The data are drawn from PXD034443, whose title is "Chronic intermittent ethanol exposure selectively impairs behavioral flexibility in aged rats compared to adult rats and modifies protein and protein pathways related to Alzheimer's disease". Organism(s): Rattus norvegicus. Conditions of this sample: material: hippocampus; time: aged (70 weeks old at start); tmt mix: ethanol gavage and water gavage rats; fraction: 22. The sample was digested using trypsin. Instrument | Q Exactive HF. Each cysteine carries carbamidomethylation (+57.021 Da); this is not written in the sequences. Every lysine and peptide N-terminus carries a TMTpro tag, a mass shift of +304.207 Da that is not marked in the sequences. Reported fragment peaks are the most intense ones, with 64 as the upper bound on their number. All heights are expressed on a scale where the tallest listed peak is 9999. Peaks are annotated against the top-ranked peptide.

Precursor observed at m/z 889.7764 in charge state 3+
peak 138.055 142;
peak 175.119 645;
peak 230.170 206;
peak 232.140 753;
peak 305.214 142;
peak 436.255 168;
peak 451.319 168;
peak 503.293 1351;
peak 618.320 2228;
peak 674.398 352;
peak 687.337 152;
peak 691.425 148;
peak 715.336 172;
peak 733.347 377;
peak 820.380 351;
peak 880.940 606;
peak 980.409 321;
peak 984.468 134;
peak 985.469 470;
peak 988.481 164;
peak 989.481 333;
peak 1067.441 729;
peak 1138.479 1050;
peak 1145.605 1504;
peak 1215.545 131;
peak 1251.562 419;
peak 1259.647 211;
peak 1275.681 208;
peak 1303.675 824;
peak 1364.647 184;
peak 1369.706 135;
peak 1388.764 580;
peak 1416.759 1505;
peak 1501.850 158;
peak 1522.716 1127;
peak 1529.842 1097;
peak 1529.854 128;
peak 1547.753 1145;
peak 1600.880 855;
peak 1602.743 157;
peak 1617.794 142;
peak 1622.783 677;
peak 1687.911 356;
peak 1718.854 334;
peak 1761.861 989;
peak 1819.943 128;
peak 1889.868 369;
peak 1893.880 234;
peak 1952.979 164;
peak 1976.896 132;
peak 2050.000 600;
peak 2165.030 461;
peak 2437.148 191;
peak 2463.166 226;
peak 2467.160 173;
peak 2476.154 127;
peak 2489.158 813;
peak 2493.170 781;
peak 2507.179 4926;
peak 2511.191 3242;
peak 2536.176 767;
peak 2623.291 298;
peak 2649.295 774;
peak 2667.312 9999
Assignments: 175.12 y1 | 503.29 y4 | 618.32 y5 | 733.35 y6 | 820.38 y7 | 980.41 y8 | 1067.44 y9 | 1138.48 y10 | 1251.56 y11 | 1364.65 y12 | 1522.72 y14 | 1976.90 y18 | 436.26 b1 | 691.43 b3 | 1145.61 b7 | 1303.68 b9 | 1416.76 b10 | 1529.84 b11 | 1600.88 b12 | 1687.91 b13 | 2050.00 b16 | 2165.03 b17 | 715.34 y6-18 | 674.40 b3-17 | 1275.68 a9 | 1388.76 a10 | 1501.85 a11 | 2667.31 p | 305.21 tag ion
Assignment: MVRPNQDGTLIASCSN(+0.98)DQTVR
Assignment confidence: confident, 99%
Modifications: deamidation on N16
Chemical formula: C102[13C]7H184N32[15N]2O39S2
Precursor mass error: -0.1 ppm
Explained intensity: 58%
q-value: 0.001
Residues whose order the peaks leave open: V2-R3, P4-D7, G8-T9, Q18-V20